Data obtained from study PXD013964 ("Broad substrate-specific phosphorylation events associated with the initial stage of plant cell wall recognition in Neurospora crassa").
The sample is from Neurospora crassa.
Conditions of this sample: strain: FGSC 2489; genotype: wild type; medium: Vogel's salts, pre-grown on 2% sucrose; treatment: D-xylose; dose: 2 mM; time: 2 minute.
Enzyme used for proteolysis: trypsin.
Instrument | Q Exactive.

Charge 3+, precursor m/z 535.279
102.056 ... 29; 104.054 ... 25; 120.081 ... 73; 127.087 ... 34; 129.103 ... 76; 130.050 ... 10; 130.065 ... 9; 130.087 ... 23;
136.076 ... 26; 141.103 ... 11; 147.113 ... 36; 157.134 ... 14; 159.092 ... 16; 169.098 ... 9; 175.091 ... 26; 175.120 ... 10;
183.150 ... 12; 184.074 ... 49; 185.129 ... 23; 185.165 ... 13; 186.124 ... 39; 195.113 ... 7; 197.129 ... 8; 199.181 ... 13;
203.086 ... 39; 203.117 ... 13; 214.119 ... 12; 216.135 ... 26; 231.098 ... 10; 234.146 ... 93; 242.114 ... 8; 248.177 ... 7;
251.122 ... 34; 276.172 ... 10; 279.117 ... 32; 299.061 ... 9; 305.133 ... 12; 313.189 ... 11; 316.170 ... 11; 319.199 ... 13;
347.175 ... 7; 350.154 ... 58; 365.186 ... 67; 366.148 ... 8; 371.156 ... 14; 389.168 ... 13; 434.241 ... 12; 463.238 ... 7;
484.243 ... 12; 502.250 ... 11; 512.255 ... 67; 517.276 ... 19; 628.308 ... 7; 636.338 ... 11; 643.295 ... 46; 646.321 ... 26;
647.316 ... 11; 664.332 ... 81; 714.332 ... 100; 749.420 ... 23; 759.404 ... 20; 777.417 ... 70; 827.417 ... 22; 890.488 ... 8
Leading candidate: KFSATELIAMFMSK (99%)
PTMs: none; Monoisotopic mass: 1602.8150 Da; Share of listed intensity explained: 75%; Cleavages seen: 10 of 13; Source protein: Heat shock protein hsp88 (hsp88, O74225); Stretches of unproven order: K1-F2, S3-A4, T5-E6
Peaks accounted for:
102.056,imm. E
104.054,imm. M
120.081,imm. F
129.103,y1-H2O
130.087,y1-NH3
147.113,y1
157.134,internal-IA-CO
175.091,internal-AM-CO
185.129,internal-IA
203.086,internal-AM
216.135,y2-H2O
231.098,internal-TE
234.146,y2
248.177,a2
251.122,internal-MF-CO
276.172,b2
279.117,internal-MF
316.170,internal-IAM
347.175,y3-H2O
350.154,internal-AMF
365.186,y3
366.148,internal-FMS
389.168,internal-SATE
434.241,b4
463.238,internal-IAMF
512.255,y4
517.276,b5-H2O
636.338,a6
643.295,y5
646.321,b6-H2O
664.332,b6
714.332,y6
749.420,a7
759.404,b7-H2O
777.417,b7
827.417,y7